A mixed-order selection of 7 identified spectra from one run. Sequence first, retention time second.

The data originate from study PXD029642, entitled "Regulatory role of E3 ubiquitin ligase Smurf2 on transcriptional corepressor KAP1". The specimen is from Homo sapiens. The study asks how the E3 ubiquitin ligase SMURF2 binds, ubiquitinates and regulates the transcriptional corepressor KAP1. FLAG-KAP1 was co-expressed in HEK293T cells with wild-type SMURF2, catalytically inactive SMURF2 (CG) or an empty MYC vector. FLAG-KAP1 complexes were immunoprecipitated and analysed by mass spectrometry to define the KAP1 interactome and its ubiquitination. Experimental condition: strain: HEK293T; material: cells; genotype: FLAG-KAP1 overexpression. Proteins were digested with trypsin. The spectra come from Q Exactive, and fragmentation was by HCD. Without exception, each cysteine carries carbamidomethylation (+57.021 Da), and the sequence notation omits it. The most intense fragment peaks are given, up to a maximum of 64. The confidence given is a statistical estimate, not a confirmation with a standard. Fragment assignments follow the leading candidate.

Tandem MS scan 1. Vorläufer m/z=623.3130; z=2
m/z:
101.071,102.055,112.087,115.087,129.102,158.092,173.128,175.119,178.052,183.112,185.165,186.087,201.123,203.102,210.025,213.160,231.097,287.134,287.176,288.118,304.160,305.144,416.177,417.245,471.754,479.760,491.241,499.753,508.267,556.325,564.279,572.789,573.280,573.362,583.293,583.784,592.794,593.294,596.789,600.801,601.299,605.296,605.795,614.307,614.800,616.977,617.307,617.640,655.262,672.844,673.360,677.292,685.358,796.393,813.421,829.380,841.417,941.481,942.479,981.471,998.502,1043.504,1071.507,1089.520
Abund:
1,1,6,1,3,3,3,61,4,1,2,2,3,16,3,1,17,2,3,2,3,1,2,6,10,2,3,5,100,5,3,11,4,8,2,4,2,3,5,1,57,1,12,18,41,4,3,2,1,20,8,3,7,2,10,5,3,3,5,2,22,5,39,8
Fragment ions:
y1 175.119
y2 304.160
y3 417.245
y7 2+ 479.760
y8 2+ 508.267
y9 2+ 572.789
b2 231.097
b3 288.118
b4 416.177
b7 829.380
b9 1071.507
y1-NH3 158.092
y2-NH3 287.134
y4-NH3 556.325
y5-NH3 685.358
y6-NH3 813.421
y7-NH3 941.481
y8-NH3 998.502
y8-NH3 2+ 499.753
y9-NH3 2+ 564.279
b6-H2O 655.262
a2 203.102
a9 1043.504
prec-H2O 2+ 614.307
prec-NH3 2+ 614.800
internal-GQ 186.087
imm. Q 101.071
imm. E 102.055
imm. R-NH3 112.087
Top candidate: TEGQQERLER
Probability correct: 99%
RT: 20.8 min

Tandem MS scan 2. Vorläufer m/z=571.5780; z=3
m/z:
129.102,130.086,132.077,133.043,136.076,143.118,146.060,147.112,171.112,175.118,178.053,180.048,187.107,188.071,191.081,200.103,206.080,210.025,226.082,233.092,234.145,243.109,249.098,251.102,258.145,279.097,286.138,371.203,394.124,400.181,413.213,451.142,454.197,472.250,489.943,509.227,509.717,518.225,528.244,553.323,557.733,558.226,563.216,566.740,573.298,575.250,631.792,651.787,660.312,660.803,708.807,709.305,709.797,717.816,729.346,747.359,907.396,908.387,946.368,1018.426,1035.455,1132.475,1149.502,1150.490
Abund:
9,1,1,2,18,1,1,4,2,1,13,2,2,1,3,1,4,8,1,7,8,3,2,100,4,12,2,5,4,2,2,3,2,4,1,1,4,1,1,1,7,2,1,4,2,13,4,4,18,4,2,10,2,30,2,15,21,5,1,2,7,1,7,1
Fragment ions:
y1 147.112
y2 234.145
y3 371.203
y4 472.250
y5 573.298
y7 747.359
y8 907.396
y8 2+ 454.197
y9 1035.455
y9 2+ 518.225
y10 1149.502
y10 2+ 575.250
y11 2+ 631.792
y13 2+ 717.816
b2 279.097
b3 394.124
b4 451.142
y1-H2O 129.102
y1-NH3 130.086
y7-H2O 729.346
y9-NH3 1018.426
y9-H2O 2+ 509.227
y9-NH3 2+ 509.717
y10-NH3 1132.475
y10-NH3 2+ 566.740
y12-NH3 2+ 651.787
y13-H2O 2+ 708.807
y13-NH3 2+ 709.305
a2 251.102
internal-GL-CO 143.118
internal-GL 171.112
internal-NQ 243.109
internal-N(deam)GL 286.138
internal-N(deam)GLN 400.181
internal-GLNQ 413.213
imm. C(cam) 133.043
imm. Y 136.076
Top candidate: DYN(deam)GLNQCSSTTHSK
Probability correct: 99%
RT: 26.2 min

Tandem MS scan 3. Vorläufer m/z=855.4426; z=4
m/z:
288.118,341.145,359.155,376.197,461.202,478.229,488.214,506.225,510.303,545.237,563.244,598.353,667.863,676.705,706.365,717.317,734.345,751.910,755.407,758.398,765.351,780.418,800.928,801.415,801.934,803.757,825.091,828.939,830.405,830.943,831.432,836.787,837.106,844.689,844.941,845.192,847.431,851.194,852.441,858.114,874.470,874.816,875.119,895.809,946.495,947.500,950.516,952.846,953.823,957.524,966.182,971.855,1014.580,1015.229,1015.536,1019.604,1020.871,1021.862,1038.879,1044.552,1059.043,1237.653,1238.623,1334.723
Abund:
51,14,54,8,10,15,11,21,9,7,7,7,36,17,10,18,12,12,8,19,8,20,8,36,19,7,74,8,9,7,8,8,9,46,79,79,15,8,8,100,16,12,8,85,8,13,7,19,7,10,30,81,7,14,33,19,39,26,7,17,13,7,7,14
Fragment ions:
y6 598.353
y10 1019.604
y10 2+ 510.303
y13 1334.723
y13 2+ 667.863
y15 2+ 751.910
y16 2+ 780.418
y17 2+ 830.943
y18 2+ 874.470
y22 2+ 1059.043
y22 3+ 706.365
y23 3+ 758.398
y24 3+ 801.415
y25 3+ 825.091
y26 3+ 858.114
y27 3+ 895.809
y28 3+ 952.846
y29 3+ 971.855
y30 3+ 1020.871
y31 3+ 1044.552
b3 288.118
b4 359.155
b5 506.225
b6 563.244
b7 734.345
b8 847.431
b9 946.495
b4-H2O 341.145
b5-H2O 488.214
b6-H2O 545.237
b7-NH3 717.317
b8-NH3 830.405
a5 478.229
prec-NH3 4+ 851.194
internal-FGK(carb) 376.197
Top candidate: SAEAFGK(carb)IVAERPGTNSTGPAPM(ox)APPRAPGPLSK
Probability correct: 85%
RT: 50.6 min

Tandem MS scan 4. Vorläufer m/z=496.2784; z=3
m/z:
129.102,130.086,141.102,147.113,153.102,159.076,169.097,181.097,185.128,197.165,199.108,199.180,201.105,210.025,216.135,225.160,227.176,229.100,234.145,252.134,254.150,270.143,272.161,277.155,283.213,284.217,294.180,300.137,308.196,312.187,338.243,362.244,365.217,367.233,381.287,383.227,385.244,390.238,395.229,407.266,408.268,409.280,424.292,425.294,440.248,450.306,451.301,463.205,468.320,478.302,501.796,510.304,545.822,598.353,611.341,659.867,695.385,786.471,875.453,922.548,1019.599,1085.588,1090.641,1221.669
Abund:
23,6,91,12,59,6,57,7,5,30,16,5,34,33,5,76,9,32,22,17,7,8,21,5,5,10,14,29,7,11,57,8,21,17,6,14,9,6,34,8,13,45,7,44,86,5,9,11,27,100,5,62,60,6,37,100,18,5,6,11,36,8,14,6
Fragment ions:
y1 147.113
y2 234.145
y6 598.353
y9 922.548
y10 1019.599
y10 2+ 510.304
y11 1090.641
y11 2+ 545.822
y12 1221.669
y12 2+ 611.341
y13 2+ 659.867
y13 3+ 440.248
y14 2+ 695.385
b2 169.097
y1-H2O 129.102
y1-NH3 130.086
y2-H2O 216.135
y10-NH3 2+ 501.796
a2 141.102
internal-PGP 252.134
internal-APM 300.137
internal-PGPL 365.217
Top candidate: PAPMAPPRAPGPLSK
Probability correct: 99%
RT: 38.5 min

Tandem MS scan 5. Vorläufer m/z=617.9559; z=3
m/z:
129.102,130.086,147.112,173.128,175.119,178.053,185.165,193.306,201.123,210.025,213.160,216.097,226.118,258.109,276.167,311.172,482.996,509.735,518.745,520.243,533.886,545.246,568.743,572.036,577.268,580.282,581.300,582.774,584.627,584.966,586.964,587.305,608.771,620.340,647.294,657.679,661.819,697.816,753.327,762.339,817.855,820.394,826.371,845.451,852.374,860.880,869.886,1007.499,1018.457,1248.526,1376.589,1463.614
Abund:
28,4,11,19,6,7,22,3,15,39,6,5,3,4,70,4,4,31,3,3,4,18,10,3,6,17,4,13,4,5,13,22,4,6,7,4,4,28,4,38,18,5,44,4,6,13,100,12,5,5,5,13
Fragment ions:
y1 175.119
y2 276.167
y8 2+ 518.745
y9 2+ 582.774
y10 2+ 647.294
y11 2+ 697.816
y12 2+ 762.339
y13 2+ 826.371
y14 2+ 869.886
b2 201.123
y8-H2O 2+ 509.735
y13-NH3 2+ 817.855
y14-H2O 2+ 860.880
b3-H2O 311.172
a2 173.128
internal-SQ 216.097
internal-QE 258.109
Top candidate: ISQETEQRCESLN(deam)TR
Probability correct: 98%
RT: 26.6 min

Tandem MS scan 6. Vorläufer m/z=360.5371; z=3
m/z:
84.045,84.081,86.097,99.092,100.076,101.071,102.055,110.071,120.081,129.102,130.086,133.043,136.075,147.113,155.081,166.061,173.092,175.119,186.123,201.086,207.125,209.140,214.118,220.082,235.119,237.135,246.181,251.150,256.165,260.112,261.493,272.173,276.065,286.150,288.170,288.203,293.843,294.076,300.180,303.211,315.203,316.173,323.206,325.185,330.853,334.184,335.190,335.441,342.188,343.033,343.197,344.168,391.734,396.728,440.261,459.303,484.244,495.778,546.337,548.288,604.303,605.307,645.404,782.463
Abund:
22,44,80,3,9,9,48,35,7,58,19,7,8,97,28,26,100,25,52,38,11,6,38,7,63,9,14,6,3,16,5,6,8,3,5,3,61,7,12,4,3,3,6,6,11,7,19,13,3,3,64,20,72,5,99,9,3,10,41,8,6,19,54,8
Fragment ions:
y1 175.119
y2 303.211
y4 459.303
y5 546.337
y6 645.404
y6 2+ 323.206
y7 782.463
y7 2+ 391.734
y7 3+ 261.493
y8 2+ 440.261
y8 3+ 293.843
b2 201.086
y9-H2O 2+ 495.778
a2 173.092
internal-PHV 334.184
internal-VSGV 343.197
imm. E-H2O 84.045
imm. K-NH3 84.081
imm. E 102.055
imm. H 110.071
Top candidate: AEPHVSGVKR
Probability correct: 99%
RT: 15.3 min

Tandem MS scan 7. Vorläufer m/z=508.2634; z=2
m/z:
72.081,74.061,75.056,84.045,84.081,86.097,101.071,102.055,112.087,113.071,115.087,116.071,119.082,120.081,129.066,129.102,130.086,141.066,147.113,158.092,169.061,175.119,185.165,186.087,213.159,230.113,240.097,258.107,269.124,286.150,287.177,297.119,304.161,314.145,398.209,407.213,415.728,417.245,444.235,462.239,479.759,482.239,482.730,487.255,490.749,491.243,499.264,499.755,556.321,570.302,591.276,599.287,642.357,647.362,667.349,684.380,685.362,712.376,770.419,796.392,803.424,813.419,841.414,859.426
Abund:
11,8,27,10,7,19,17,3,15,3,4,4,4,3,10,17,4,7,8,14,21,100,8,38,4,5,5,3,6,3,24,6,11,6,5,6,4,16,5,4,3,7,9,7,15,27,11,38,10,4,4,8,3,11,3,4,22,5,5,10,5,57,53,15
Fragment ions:
y1 175.119
y2 304.161
y3 417.245
y4 2+ 287.177
y6 2+ 415.728
y7 2+ 479.759
b2 186.087
b3 314.145
b5 599.287
b6 712.376
b7 841.414
y4-NH3 556.321
y5-H2O 684.380
y5-NH3 685.362
y6-NH3 813.419
y6-NH3 2+ 407.213
b2-NH3 169.061
b3-NH3 297.119
a2 158.092
a3 286.150
prec-H2O 2+ 499.264
prec-NH3 2+ 499.755
internal-QE-CO 230.113
internal-QE-H2O 240.097
internal-QE 258.107
imm. E-H2O 84.045
imm. L/I 86.097
imm. Q 101.071
imm. E 102.055
imm. R-NH3 112.087
Top candidate: GQQERLER
Probability correct: 90%
RT: 37.3 min